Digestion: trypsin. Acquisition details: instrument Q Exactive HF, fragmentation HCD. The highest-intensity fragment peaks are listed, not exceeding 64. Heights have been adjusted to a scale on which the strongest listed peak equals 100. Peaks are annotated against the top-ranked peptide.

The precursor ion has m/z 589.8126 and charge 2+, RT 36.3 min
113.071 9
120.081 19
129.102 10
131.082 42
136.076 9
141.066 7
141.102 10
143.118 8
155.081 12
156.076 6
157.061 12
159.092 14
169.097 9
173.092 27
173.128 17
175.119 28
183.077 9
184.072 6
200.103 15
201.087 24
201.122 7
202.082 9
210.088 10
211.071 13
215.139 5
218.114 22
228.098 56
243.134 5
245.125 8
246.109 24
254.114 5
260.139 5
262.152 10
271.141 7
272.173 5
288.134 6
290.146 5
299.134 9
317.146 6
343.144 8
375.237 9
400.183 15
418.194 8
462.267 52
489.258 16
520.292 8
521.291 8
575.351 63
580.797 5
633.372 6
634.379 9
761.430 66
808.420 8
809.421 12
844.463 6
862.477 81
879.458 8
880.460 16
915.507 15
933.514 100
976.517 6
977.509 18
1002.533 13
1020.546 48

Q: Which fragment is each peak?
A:
175.119	y1+
262.152	y2+
375.237	y3+
462.267	y4+
575.351	y5+
761.430	y6+
862.477	y7+
933.514	y8+
1020.546	y9+
246.109	b2+
317.146	b3+
418.194	b4+
245.125	y2-NH3+
844.463	y7-H2O+
915.507	y8-H2O+
1002.533	y9-H2O+
228.098	b2-H2O+
299.134	b3-H2O+
400.183	b4-H2O+
131.082	a1+
218.114	a2+
155.081	internal-AT-H2O
173.092	internal-AT
173.128	internal-LS-CO
201.122	internal-LS
260.139	internal-TW-CO
288.134	internal-TW
159.092	immonium W

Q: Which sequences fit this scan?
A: {"(+57.02)-TSATWLSLSR": "85%"}

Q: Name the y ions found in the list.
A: y1, y2, y3, y4, y5, y6, y7, y8 and y9.